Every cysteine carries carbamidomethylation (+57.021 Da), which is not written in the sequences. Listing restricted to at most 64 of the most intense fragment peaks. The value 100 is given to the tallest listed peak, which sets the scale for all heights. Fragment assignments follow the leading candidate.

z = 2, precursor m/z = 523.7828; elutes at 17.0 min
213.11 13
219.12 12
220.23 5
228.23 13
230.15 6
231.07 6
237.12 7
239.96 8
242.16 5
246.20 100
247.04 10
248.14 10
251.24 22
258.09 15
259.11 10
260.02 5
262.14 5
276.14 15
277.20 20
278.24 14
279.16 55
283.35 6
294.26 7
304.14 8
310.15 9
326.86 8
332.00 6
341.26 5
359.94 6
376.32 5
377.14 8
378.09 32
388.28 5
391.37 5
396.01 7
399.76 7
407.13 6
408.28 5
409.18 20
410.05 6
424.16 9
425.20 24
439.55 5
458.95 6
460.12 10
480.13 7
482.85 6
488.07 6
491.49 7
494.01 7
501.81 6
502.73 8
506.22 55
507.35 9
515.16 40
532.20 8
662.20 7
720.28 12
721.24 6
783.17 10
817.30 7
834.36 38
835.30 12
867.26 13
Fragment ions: 213.11 -> b2, 246.20 -> y2, 310.15 -> b3-NH3, 532.20 -> y5, 720.28 -> y7, 721.24 -> y7 iso1, 817.30 -> y8-NH3, 834.36 -> y8, 835.30 -> y8 iso1
Peptide: LVNSTSQAAR
Certainty: good
Modified residues: none; Calculated monoisotopic mass: 1045.5516 Da; Explained intensity: 25%; Bonds covered: 4 of 9; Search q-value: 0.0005; From protein: Prephenate decarboxylase (bacA, P39638); Location: 148-157; Taxon: Bacillus subtilis; Neutral mass: 1045.551 Da

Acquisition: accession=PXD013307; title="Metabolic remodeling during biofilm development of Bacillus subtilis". Source species: Bacillus subtilis subsp. subtilis NCIB 3610 = ATCC 6051 = DSM 10. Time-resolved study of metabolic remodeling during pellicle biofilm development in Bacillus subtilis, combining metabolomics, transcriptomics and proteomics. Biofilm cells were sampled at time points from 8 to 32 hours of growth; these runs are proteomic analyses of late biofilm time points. Recorded for this sample: strain: NCIB 3610; material: pellicle biofilm cells; time: 28 h. Proteins were cut into peptides with trypsin. Method used for fragmentation: HCD. MS2 resolution: low (0.5 m/z tolerance).